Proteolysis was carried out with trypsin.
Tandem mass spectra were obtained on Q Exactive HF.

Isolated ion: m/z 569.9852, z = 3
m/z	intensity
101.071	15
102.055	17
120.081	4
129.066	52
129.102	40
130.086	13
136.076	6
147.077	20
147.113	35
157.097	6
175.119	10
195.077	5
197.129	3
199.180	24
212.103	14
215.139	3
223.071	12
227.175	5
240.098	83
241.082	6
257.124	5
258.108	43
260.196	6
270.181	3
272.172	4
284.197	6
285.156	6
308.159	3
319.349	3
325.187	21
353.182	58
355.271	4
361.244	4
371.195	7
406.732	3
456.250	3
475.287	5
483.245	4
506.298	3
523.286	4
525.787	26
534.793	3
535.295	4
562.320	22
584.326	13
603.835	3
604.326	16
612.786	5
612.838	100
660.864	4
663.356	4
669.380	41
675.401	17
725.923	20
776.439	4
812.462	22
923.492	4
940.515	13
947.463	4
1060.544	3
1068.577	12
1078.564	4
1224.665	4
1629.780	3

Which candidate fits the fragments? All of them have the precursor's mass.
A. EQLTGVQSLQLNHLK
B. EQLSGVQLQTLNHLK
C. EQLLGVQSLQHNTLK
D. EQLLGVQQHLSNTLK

D - EQLLGVQQHLSNTLK.

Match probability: 99%
Peak assignments:
101.071  immonium Q
102.055  a1
129.102  y1-18
130.086  y1-17
147.113  y1
157.097  int. GV
197.129  int. TL-18
199.180  int. LL-28
215.139  int. TL
227.175  int. LL
240.098  b2-18
241.082  b2-17
257.124  int. QQ
258.108  b2
260.196  y2
270.181  int. LGV
284.197  int. LLG
285.156  int. GVQ
353.182  b3-18
361.244  y3
371.195  b3
406.732  y7(2+)
475.287  y4
523.286  b5-18
525.787  y9-18(2+)
534.793  y9(2+)
535.295  y9(2+) isotope
562.320  y5
584.326  y10(2+)
603.835  y11-18(2+)
604.326  y11-17(2+)
612.838  y11(2+)
660.864  y12-17(2+)
669.380  y12(2+)
675.401  y6
725.923  y13(2+)
812.462  y7
923.492  y8-17
940.515  y8
1068.577  y9
1224.665  y11